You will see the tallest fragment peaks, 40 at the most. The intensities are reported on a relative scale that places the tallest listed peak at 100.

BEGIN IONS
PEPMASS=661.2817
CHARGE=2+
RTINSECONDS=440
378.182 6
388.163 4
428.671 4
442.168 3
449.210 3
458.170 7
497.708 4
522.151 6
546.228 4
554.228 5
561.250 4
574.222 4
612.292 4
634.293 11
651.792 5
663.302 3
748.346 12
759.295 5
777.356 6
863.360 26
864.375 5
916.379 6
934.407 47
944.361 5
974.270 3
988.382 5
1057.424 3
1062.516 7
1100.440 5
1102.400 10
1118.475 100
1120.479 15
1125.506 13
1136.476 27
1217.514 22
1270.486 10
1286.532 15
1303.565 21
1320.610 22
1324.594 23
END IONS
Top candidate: NAW[+15.9949]ADNANAC[+57.0215]AK, probability 70% / none of these, probability 30%
Precursor neutral mass: 1320.549 Da
Peaks accounted for: 378.182 [y3], 388.163 [b3], 442.168 [b4-NH3], 449.210 [y4], 546.228 [y5-NH3], 574.222 [b5], 634.293 [y6], 748.346 [y7], 759.295 [b7], 863.360 [y8], 916.379 [y9-H2O], 934.407 [y9], 1118.475 [y10-H2O], 1136.476 [y10]

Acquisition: Source species: Mus musculus. Sample details: extract: BONCAT-labelled protein enrichment (DBCO beads). Digestion protease: trypsin. Spectrometer: timsTOF Pro.